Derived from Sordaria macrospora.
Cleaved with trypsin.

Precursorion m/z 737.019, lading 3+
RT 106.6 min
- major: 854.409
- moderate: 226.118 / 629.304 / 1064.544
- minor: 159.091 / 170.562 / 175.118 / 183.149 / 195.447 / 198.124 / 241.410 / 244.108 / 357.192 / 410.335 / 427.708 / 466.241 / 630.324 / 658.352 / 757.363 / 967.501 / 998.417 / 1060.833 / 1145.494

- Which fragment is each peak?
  {"y1 +R": 175.118, "y4 +YAG": 466.241, "y5 +Y": 629.304, "y6 +Q": 757.363, "y7 +P": 854.409, "y7^2+": 427.708, "y8 +L": 967.501, "y9 +P": 1064.544, "b2 +WG": 244.108, "b3 +I": 357.192, "b8": 998.417, "b9 +F": 1145.494, "PQ-CO internal": 198.124, "PQ internal": 226.118, "imm W": 159.091}

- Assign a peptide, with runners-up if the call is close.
  WGIFDTYDFPLPQYYAGR
P(correct): 99%
Competing matches: n/a

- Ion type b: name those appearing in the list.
  b2, b3, b8 and b9.

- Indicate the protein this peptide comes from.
  FAD-binding domain-containing protein (SMACR_07304, A0A8S8ZJW4), residues 332 to 349.